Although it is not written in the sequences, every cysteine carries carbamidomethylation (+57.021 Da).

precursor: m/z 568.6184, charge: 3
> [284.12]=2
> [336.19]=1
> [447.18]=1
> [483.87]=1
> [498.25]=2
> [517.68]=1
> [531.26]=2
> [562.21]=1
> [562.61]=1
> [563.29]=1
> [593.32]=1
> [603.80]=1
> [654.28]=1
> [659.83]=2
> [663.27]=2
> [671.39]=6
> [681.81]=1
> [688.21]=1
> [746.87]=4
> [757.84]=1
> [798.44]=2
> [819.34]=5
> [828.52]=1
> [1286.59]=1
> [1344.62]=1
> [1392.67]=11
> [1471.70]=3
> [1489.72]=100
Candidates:
1) LTPGEYDEKPWALGK: 90%
Modifications: none
Molecular formula: C79H118N18O24
Cleavages seen: 4 of 14
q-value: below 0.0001
Protein: GH16 domain-containing protein (PDIGIT_LOCUS10897, A0A9W4UMK5)
Measured neutral mass: 1702.833 Da
Annotated peaks:
y6	671.39
y6++	336.19
y10++	603.80
y12	1392.67
y13	1489.72
b5	498.25
y13-H2O	1471.70
p-H2O+++	562.61
int. PGE	284.12
int. PGEY	447.18
int. PGEYD	562.21

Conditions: Sampled organism(s): Periconia digitata. Mycelium ground in liquid nitrogen, sequential Tris/NaCl/urea/guanidine extraction, reduction, alkylation, trypsin digestion, C18 cleanup; nanoUHPLC timsTOF Pro PASEF DDA, Aurora C18 column, 57 min gradient. Sample conditions: strain: Y3 (CNCM I-4278); material: mycelium. Cleaved with trypsin. Acquired on timsTOF Pro.